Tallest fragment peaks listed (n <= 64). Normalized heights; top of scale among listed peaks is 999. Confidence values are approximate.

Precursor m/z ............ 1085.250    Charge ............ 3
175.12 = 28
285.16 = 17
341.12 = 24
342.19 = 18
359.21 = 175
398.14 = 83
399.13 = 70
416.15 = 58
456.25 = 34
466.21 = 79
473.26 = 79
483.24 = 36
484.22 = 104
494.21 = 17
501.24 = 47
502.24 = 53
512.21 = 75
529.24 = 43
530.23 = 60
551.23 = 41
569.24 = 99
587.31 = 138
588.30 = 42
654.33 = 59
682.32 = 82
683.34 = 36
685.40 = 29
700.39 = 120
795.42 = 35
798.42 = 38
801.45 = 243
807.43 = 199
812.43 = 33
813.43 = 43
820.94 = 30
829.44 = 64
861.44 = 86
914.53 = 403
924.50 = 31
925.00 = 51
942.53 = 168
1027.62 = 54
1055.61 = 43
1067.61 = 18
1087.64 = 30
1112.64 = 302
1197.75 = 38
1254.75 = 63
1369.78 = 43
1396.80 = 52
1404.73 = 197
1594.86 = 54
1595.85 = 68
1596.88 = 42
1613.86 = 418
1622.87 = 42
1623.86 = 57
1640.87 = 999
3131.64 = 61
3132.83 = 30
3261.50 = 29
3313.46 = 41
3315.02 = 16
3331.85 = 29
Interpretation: KTLQQFPGGSIDLQKEDNGIGILTLNNPSR (prob. 0.45)
Measured neutral mass: 3252.728 Da
Labelled peaks: y6-NH3 683.34, b15-H2O^2 812.43, b15-H2O 1623.86

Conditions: The sample derives from Homo sapiens. Protease used: trypsin. Ions fragmented via HCD.